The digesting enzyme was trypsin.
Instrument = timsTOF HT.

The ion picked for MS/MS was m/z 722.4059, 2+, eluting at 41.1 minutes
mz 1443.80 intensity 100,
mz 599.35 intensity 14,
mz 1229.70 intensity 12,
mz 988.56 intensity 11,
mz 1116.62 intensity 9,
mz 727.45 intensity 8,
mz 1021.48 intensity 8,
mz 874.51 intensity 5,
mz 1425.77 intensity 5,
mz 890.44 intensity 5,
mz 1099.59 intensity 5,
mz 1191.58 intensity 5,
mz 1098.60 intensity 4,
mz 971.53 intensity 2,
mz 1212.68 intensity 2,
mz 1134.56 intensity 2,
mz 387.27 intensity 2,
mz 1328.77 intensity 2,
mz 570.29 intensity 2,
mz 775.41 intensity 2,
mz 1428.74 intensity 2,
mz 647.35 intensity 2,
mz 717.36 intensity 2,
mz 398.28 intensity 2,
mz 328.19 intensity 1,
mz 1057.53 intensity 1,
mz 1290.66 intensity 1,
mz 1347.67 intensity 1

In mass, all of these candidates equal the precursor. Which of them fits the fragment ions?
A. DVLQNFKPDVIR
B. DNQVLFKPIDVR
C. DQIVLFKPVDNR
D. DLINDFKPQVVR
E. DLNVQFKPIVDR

It's A: DVLQNFKPDVIR. Matched b and y fragment ions: 12 for A, 6 for B, 2 for C, 2 for D and 6 for E.

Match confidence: firm, 99%
Peaks accounted for: 387.27 = y3, 599.35 = y5, 727.45 = y6, 874.51 = y7, 988.56 = y8, 1116.62 = y9, 1229.70 = y10, 1328.77 = y11, 328.19 = b3, 570.29 = b5, 717.36 = b6, 1057.53 = b9, 971.53 = y8-NH3, 1098.60 = y9-H2O, 1099.59 = y9-NH3, 1212.68 = y10-NH3, 1443.80 = precursor